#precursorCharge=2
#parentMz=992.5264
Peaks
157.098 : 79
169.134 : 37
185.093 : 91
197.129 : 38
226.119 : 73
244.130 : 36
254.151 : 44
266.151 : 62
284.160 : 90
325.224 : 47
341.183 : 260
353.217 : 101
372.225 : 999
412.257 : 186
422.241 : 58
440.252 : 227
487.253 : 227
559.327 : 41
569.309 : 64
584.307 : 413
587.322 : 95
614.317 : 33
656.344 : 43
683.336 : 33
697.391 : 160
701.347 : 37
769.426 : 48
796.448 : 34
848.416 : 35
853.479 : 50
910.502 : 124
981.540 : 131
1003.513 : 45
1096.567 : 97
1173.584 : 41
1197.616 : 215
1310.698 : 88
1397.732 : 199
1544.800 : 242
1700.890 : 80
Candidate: SPVGVFSLTDAGGVLPDPGAK (very high, 99%)
Formula: C89H142N22O29
Theoretical neutral mass: 1983.0313 Da
Mass error: +3.5 ppm
Backbone bonds with an ion: 15 of 20
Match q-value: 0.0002
Protein: L,D-TPase catalytic domain-containing protein (SRIMR7_04550, A0ABY3YTW7)
Observed mass: 1983.038 Da
Stretches of unproven order: S1-P2, G13-V14, P18-K21
Fragment annotation: 157.098 a2+ | 169.134 internal-PV-CO | 185.093 b2+ | 197.129 internal-PV | 226.119 internal-PGA | 254.151 internal-PVG | 266.151 b3-H2O+ | 284.160 b3+ | 341.183 b4+ | 353.217 internal-PVGV | 372.225 y4+ | 412.257 a5+ | 422.241 b5-H2O+ | 440.252 b5+ | 487.253 y5+ | 559.327 a6+ | 569.309 b6-H2O+ | 584.307 y6+ | 587.322 b6+ | 656.344 b7-H2O+ | 697.391 y7+ | 769.426 b8-H2O+ | 853.479 y9+ | 910.502 y10+ | 981.540 y11+ | 1003.513 b10+ | 1096.567 y12+ | 1197.616 y13+ | 1310.698 y14+ | 1397.732 y15+ | 1544.800 y16+ | 1700.890 y18+

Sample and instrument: Organism of origin: Streptomyces rimosus subsp. rimosus. Experimental condition: material: cells. The peptides come from proteins digested with trypsin. Spectrometer: Q Exactive HF. These are deconvoluted peaks, so an ion of higher charge, the precursor included, can appear at its 1+ m/z.